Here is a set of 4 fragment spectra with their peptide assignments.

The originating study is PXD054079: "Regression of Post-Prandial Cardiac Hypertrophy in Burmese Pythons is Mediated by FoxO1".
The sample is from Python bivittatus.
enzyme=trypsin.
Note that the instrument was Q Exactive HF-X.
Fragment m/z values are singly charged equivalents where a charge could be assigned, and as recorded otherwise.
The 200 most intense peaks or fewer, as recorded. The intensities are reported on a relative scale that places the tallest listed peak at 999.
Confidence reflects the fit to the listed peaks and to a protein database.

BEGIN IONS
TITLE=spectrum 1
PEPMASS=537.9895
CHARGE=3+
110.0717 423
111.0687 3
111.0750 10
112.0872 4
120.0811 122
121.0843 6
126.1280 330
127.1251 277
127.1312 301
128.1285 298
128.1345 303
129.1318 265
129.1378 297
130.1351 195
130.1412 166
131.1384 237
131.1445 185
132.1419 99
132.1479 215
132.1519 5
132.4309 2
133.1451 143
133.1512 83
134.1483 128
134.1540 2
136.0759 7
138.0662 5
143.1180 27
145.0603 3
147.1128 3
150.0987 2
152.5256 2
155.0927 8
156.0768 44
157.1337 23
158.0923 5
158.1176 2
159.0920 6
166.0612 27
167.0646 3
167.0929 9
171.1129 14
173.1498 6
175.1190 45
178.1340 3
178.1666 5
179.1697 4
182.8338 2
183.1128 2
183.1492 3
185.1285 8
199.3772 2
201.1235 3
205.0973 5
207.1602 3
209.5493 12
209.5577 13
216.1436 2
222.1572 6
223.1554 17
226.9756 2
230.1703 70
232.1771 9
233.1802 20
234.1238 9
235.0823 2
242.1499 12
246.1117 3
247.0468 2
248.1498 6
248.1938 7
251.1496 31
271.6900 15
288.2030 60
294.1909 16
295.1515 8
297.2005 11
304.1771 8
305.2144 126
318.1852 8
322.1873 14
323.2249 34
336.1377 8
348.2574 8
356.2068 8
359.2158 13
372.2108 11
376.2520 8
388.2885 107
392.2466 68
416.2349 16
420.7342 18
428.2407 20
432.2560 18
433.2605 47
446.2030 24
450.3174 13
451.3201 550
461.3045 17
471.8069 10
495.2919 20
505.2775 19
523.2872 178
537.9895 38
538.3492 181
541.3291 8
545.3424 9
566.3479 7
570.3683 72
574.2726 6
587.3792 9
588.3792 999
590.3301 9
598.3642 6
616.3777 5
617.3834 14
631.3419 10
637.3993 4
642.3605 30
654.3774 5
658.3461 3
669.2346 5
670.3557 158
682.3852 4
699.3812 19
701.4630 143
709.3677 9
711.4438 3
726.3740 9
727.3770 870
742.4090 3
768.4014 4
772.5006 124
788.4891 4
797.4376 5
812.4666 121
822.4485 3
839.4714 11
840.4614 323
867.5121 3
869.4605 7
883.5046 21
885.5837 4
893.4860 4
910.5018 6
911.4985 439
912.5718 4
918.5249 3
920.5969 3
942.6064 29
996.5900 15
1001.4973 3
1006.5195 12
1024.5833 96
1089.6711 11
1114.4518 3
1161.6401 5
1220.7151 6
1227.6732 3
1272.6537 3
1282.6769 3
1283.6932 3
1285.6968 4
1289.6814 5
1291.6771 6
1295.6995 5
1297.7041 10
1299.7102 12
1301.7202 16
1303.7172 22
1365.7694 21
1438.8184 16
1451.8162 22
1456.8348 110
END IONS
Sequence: [TMTpro]-SMFGIAIHK[TMTpro] (very high, 99%)
Peaks accounted for:
y1	451.3201
y2	588.3792
y3	701.4630
y4	772.5006
y5	885.5837
y6	942.6064
y6²⁺	471.8069
y7	1089.6711
y7²⁺	545.3424
y8	1220.7151
b1	392.2466
b2	523.2872
b3	670.3557
b4	727.3770
b5	840.4614
b6	911.4985
b7	1024.5833
b8	1161.6401
y2-H2O	570.3683
b2-H2O	505.2775
b4-H2O	709.3677
b5-H2O	822.4485
b6-H2O	893.4860
a2	495.2919
a3	642.3605
a4	699.3812
a5	812.4666
a6	883.5046
a7	996.5900
p³⁺	537.9895
int. GI-CO	143.1180
int. IA-CO	157.1337
int. GI	171.1129
int. IA	185.1285
int. FG	205.0973
int. IH-CO	223.1554
int. GIA	242.1499
int. IH	251.1496
int. AIH	322.1873
int. MFG	336.1377
imm(H)	110.0717
imm(F)	120.0811
tag ion	305.2144
reporter ion	126.1280
reporter ion	127.1251
reporter ion	127.1312
reporter ion	128.1285
reporter ion	128.1345
reporter ion	129.1318
reporter ion	129.1378
reporter ion	130.1351
reporter ion	130.1412
reporter ion	131.1384
reporter ion	131.1445
reporter ion	132.1419
reporter ion	132.1479
reporter ion	132.1519
reporter ion	133.1451
reporter ion	133.1512
reporter ion	134.1483
reporter ion	134.1540
imm(H)+i	111.0750
imm(F)+i	121.0843

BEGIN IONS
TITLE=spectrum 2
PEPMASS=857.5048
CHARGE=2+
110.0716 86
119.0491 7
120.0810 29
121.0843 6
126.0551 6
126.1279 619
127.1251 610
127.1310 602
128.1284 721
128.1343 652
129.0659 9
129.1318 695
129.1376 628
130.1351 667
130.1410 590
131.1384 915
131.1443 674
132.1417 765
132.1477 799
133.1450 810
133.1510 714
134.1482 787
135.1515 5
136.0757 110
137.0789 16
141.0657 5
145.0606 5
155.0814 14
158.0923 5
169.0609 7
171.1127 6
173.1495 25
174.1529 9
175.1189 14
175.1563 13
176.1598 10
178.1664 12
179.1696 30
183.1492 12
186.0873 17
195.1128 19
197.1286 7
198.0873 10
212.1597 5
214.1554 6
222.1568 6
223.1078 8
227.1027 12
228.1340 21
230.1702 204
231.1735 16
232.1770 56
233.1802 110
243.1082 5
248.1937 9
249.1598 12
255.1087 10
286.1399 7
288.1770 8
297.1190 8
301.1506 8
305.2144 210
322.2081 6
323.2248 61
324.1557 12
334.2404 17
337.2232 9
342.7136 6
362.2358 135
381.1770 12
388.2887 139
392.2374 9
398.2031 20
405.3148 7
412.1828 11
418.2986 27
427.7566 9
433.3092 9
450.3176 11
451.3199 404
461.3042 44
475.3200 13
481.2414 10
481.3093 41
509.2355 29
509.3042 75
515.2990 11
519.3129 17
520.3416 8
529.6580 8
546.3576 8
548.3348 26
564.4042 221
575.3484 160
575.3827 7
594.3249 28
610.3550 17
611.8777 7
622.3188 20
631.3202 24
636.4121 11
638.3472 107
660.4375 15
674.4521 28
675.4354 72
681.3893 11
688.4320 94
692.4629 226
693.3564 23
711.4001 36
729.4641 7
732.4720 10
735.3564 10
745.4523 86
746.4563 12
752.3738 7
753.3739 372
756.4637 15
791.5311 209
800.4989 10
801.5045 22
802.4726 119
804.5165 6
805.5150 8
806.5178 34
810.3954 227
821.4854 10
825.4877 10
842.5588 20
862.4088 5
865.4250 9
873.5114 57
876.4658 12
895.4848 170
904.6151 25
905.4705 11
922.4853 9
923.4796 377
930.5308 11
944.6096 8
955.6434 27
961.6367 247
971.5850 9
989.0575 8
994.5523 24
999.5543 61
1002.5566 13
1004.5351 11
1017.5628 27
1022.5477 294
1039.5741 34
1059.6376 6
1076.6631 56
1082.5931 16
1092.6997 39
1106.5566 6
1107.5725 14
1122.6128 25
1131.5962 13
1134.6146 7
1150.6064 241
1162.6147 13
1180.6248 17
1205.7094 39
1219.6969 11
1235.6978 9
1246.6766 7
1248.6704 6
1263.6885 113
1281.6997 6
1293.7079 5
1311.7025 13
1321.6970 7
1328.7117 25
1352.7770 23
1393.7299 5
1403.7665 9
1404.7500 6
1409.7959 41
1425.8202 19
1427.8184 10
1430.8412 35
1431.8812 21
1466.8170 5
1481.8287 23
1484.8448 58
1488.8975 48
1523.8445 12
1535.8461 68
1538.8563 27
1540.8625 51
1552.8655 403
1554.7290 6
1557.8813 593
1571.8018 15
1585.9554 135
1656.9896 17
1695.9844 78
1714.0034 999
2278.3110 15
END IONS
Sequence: [TMTpro]-GFEDGIVQLK[TMTpro] (very high, 99%)
Peaks accounted for:
y1	451.3199
y2	564.4042
y3	692.4629
y4	791.5311
y5	904.6151
y6	961.6367
y7	1076.6631
y8	1205.7094
y9	1352.7770
b1	362.2358
b2	509.3042
b3	638.3472
b4	753.3739
b5	810.3954
b6	923.4796
b7	1022.5477
b8	1150.6064
b9	1263.6885
y1-H2O	433.3092
y3-H2O	674.4521
y3-NH3	675.4354
y6-NH3	944.6096
y7-NH3	1059.6376
b4-H2O	735.3564
b6-H2O	905.4705
b7-H2O	1004.5351
a1	334.2404
a2	481.3093
a3	610.3550
a6	895.4848
a7	994.5523
a8	1122.6128
a9	1235.6978
p	1714.0034
int. GI	171.1127
int. VQ	228.1340
int. DGI	286.1399
imm(F)	120.0810
tag ion	305.2144
reporter ion	126.1279
reporter ion	127.1251
reporter ion	127.1310
reporter ion	128.1284
reporter ion	128.1343
reporter ion	129.1318
reporter ion	129.1376
reporter ion	130.1351
reporter ion	130.1410
reporter ion	131.1384
reporter ion	131.1443
reporter ion	132.1417
reporter ion	132.1477
reporter ion	133.1450
reporter ion	133.1510
reporter ion	134.1482
reporter ion	135.1515
imm(F)+i	121.0843

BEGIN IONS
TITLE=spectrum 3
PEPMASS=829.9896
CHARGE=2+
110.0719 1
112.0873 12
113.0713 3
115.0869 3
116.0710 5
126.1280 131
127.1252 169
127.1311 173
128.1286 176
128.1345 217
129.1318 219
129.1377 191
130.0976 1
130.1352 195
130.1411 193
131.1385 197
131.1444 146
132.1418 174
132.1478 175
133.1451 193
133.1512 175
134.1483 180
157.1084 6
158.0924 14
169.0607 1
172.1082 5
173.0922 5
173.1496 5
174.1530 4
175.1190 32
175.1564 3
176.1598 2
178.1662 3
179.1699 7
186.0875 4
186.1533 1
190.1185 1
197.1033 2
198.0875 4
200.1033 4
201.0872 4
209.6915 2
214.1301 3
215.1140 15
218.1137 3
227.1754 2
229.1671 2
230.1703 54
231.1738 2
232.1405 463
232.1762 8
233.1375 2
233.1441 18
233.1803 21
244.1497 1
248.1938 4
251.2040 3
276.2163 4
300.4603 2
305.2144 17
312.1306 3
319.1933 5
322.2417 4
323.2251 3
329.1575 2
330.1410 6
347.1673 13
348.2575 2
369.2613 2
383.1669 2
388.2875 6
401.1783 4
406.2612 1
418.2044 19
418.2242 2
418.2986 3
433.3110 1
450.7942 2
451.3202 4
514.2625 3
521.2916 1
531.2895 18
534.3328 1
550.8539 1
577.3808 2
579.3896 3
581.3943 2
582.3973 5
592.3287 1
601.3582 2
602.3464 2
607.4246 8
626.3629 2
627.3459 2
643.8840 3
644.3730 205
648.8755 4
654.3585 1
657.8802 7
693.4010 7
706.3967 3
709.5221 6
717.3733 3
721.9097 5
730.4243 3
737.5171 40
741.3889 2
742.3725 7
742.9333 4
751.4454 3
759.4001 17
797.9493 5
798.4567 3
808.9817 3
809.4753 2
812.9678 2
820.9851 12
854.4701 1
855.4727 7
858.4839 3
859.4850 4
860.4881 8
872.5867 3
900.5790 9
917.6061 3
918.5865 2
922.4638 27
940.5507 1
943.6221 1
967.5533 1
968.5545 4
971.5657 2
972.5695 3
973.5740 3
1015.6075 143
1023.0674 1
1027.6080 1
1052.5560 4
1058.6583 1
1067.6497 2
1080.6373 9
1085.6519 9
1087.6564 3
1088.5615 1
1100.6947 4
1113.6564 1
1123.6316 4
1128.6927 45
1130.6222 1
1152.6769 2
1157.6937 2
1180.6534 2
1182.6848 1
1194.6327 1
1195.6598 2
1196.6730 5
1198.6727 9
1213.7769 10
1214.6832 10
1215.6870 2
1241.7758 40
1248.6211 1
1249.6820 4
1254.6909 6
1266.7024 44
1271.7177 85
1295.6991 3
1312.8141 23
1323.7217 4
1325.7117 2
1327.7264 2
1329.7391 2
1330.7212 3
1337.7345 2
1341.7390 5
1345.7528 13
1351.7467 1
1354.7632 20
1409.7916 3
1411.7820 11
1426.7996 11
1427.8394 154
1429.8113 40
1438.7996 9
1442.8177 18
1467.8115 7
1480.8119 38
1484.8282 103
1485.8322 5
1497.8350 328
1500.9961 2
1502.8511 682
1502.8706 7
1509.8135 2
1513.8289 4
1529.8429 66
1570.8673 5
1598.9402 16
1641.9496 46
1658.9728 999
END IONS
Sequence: [TMTpro]-K[TMTpro]YDIIADGR (very high, 99%)
Peaks accounted for:
y1	175.1190
y2	232.1405
y3	347.1673
y4	418.2044
y5	531.2895
y6	644.3730
y7	759.4001
y8	922.4638
b1	737.5171
b2	900.5790
b3	1015.6075
b4	1128.6927
b5	1241.7758
b6	1312.8141
b7	1427.8394
b8²⁺	742.9333
y1-H2O	157.1084
y1-NH3	158.0924
y2-H2O	214.1301
y2-NH3	215.1140
y3-H2O	329.1575
y3-NH3	330.1410
y4-NH3	401.1783
y5-NH3	514.2625
y6-H2O	626.3629
y6-NH3	627.3459
y7-H2O	741.3889
y7-NH3	742.3725
a1	709.5221
a2	872.5867
a4	1100.6947
a5	1213.7769
p-H2O²⁺	820.9851
p	1658.9728
imm(R-NH3)	112.0873
tag ion	305.2144
reporter ion	126.1280
reporter ion	127.1252
reporter ion	127.1311
reporter ion	128.1286
reporter ion	128.1345
reporter ion	129.1318
reporter ion	129.1377
reporter ion	130.1352
reporter ion	130.1411
reporter ion	131.1385
reporter ion	131.1444
reporter ion	132.1418
reporter ion	132.1478
reporter ion	133.1451
reporter ion	133.1512
reporter ion	134.1483
y2+i	233.1441

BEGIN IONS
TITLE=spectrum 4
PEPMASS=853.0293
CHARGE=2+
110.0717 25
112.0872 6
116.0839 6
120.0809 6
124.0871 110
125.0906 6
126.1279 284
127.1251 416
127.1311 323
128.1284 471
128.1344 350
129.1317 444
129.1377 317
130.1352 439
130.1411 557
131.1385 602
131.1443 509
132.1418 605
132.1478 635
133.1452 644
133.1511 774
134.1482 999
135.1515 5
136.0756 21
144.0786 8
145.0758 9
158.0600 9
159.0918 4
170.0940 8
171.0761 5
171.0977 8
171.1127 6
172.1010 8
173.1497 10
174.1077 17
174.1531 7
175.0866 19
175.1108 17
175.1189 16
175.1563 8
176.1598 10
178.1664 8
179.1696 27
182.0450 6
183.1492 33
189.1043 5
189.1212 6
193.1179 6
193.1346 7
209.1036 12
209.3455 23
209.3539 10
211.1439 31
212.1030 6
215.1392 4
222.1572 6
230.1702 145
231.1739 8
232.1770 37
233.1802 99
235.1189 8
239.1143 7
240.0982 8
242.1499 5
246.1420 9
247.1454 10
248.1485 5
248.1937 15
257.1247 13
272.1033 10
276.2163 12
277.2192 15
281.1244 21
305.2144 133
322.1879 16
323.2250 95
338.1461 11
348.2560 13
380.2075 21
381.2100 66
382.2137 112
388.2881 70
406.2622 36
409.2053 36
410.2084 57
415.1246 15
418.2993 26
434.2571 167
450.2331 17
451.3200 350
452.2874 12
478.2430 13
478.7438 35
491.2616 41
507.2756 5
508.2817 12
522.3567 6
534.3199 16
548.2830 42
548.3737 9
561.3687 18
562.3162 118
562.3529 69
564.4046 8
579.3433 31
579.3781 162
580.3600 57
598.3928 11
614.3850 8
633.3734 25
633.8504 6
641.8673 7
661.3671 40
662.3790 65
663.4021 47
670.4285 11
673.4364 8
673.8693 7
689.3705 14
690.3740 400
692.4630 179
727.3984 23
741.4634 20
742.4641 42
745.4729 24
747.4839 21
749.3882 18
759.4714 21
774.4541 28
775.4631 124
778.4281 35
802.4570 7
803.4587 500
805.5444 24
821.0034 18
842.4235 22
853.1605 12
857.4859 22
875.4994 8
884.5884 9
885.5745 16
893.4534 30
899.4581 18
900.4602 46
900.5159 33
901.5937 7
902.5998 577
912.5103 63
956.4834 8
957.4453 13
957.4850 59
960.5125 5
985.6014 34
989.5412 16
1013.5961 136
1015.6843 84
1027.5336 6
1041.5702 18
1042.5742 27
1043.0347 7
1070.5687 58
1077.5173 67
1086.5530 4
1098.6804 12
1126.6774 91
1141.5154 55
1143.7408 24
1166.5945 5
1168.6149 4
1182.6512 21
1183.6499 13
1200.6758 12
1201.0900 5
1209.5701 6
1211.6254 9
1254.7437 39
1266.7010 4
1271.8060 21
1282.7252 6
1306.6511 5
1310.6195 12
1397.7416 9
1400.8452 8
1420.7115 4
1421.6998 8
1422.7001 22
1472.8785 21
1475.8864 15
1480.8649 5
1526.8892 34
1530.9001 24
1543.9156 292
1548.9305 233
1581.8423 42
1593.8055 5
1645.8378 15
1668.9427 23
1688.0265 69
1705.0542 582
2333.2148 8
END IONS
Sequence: [TMTpro]-EQQLPIIQK[TMTpro] (very high, 99%)
Peaks accounted for:
y1	451.3200
y2	579.3781
y3	692.4630
y4	805.5444
y5	902.5998
y6	1015.6843
y7	1143.7408
y8	1271.8060
b1	434.2571
b2	562.3162
b3	690.3740
b4	803.4587
b5	900.5159
b6	1013.5961
b7	1126.6774
b8	1254.7437
y2-H2O	561.3687
y2-NH3	562.3529
y5-NH3	885.5745
a1	406.2622
a2	534.3199
a3	662.3790
a4	775.4631
a6	985.6014
a7	1098.6804
p	1705.0542
int. LP-CO	183.1492
int. LP	211.1439
int. QL	242.1499
int. QQ	257.1247
int. QLPI	452.2874
tag ion	305.2144
reporter ion	126.1279
reporter ion	127.1251
reporter ion	127.1311
reporter ion	128.1284
reporter ion	128.1344
reporter ion	129.1317
reporter ion	129.1377
reporter ion	130.1352
reporter ion	130.1411
reporter ion	131.1385
reporter ion	131.1443
reporter ion	132.1418
reporter ion	132.1478
reporter ion	133.1452
reporter ion	133.1511
reporter ion	134.1482
reporter ion	135.1515